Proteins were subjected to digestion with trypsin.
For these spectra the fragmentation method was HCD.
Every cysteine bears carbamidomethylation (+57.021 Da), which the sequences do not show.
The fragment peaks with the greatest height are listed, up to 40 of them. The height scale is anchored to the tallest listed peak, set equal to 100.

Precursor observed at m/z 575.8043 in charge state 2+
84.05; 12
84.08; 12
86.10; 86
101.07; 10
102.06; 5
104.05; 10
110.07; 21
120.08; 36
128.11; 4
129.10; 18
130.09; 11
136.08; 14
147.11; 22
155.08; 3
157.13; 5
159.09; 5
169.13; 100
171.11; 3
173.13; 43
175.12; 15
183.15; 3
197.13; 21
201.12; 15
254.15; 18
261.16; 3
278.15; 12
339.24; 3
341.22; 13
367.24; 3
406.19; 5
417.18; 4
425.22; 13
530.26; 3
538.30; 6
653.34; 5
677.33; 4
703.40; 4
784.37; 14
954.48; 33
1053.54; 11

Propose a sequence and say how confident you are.
PVGLMDLFMK
Chance of being right: 0.99
Competing matches: n/a

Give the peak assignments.
y1 = 147.11, y2 = 278.15, y3 = 425.22, y4 = 538.30, y5 = 653.34, y6 = 784.37, y8 = 954.48, y9 = 1053.54, b2 = 197.13, b3 = 254.15, b4 = 367.24, y1-H2O = 129.10, y1-NH3 = 130.09, a2 = 169.13, internal GL = 171.11, internal LF = 261.16, internal GLMD = 417.18, imm(K-NH3) = 84.08, imm(L/I) = 86.10, imm(M) = 104.05, imm(F) = 120.08

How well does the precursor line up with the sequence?
The theoretical value, m/z 575.8036, yields a relative error of +1.2 ppm.

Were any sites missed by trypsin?
Missed cleavages: none.

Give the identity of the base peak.
m/z 169.13 is a2: the first 2 residues (PV), charge 1+, minus CO.

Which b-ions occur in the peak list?
b2, b3 and b4.